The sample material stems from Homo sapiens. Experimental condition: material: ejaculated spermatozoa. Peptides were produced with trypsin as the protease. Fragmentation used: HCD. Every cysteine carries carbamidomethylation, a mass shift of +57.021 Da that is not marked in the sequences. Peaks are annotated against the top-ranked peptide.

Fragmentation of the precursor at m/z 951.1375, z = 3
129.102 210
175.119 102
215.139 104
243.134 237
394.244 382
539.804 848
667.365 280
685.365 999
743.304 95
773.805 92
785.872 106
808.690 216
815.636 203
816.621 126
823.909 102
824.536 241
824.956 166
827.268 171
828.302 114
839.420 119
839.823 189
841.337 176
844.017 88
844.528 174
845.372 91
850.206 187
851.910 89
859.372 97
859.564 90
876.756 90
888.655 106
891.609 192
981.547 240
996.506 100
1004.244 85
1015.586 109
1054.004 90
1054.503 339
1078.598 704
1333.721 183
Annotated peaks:
y1	175.119
a2	215.139
b2	243.134
PPAK internal	394.244
y10(2+)	539.804
y13(2+)	667.365
y6	685.365
y9	981.547
y19(2+)	996.506
y20(2+)	1054.004
y10	1078.598
y13	1333.721
ID: LEMTAAKN(+0.98)TNNNQSPSAPPAKPPSTQR (confidence 55%); or LEMTAAKNTNNN(+0.98)QSPSAPPAKPPSTQR (confidence 10%); or LEMTAAKNTN(+0.98)NNQSPSAPPAKPPSTQR (confidence 10%); or LEMTAAKNTNN(+0.98)NQSPSAPPAKPPSTQR (confidence 10%)
Source protein: A-kinase anchor protein 4 (AKAP4, Q5JQC9)
Residues: 177-203